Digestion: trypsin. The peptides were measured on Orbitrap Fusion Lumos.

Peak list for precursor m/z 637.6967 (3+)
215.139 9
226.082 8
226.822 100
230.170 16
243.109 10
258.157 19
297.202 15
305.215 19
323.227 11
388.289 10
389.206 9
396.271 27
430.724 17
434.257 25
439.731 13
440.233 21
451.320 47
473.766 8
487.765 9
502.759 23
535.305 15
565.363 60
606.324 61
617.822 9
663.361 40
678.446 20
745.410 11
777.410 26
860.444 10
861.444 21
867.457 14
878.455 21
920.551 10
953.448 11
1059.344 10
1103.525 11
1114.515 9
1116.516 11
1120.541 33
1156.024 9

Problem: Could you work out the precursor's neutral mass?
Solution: It is 1910.068 Da, since (m/z − 1.00728) × 3 gives that value.

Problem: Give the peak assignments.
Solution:
  305.215 intact tag
  434.257 b1
  451.320 y1
  535.305 b2
  565.363 y2
  663.361 b3
  678.446 y3
  777.410 b4
  860.444 b5-H2O
  878.455 b5
  920.551 y5

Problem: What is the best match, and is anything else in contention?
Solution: [+304.2071]-ETQNTLNQLNK[+304.2071]
Estimated confidence: 99%
Other candidates: none found

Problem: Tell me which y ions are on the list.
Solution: y1, y2, y3 and y5.

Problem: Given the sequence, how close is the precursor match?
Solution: The calculated m/z is 637.6979, so the error is -1.9 ppm.

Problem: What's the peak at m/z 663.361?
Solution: m/z 663.361 is identified as b3, representing the first 3 residues (ETQ), charge 1+.

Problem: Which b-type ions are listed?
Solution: b1, b2, b3, b4 and b5.